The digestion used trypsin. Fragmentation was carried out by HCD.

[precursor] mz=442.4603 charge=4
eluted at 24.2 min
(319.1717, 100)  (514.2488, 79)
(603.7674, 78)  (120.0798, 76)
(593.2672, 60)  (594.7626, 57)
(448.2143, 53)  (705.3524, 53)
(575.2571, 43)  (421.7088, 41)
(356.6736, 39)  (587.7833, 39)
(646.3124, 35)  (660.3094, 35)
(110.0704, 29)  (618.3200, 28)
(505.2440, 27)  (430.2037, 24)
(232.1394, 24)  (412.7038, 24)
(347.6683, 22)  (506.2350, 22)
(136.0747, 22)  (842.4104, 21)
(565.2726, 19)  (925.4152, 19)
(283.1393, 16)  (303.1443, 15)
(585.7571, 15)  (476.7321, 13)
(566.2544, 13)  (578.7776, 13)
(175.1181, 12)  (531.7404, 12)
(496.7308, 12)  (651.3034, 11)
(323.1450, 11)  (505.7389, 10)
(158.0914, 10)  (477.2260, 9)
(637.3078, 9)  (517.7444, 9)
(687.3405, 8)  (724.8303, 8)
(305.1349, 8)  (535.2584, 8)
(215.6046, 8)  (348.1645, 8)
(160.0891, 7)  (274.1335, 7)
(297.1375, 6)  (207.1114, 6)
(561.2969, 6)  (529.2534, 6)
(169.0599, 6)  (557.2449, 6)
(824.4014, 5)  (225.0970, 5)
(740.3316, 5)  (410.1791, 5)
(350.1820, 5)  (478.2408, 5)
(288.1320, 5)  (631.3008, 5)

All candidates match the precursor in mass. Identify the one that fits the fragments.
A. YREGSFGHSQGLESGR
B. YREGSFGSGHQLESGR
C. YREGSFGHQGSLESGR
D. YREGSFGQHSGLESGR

YREGSFGQHSGLESGR (D).

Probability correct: 0.99
Ions assigned: 110.0704 (imm H), 120.0798 (imm F), 136.0747 (imm Y), 158.0914 (y1-NH3), 160.0891 (y3++), 175.1181 (y1), 215.6046 (y4-H2O++), 225.0970 (int. HS), 232.1394 (y2), 288.1320 (b5-H2O++), 297.1375 (b5++), 303.1443 (b2-NH3), 319.1717 (y3), 323.1450 (int. GQH), 410.1791 (int. GQHS), 412.7038 (y8-H2O++), 421.7088 (y8++), 430.2037 (y4-H2O), 448.2143 (y4), 476.7321 (y9-H2O++), 477.2260 (y9-NH3++), 478.2408 (a4), 505.2440 (y10-H2O++), 505.7389 (y10-NH3++), 506.2350 (b4), 514.2488 (y10++), 531.7404 (b9++), 535.2584 (y15+++), 561.2969 (y5), 565.2726 (a5), 566.2544 (b10-H2O++), 575.2571 (b10++), 578.7776 (y11-H2O++), 587.7833 (y11++), 593.2672 (b5), 594.7626 (b11-H2O++), 603.7674 (b11++), 618.3200 (y6), 631.3008 (y12++), 651.3034 (b12-H2O++), 660.3094 (b12++), 687.3405 (y7-H2O), 705.3524 (y7), 724.8303 (b13++), 740.3316 (b6), 824.4014 (y8-H2O), 842.4104 (y8), 925.4152 (b8)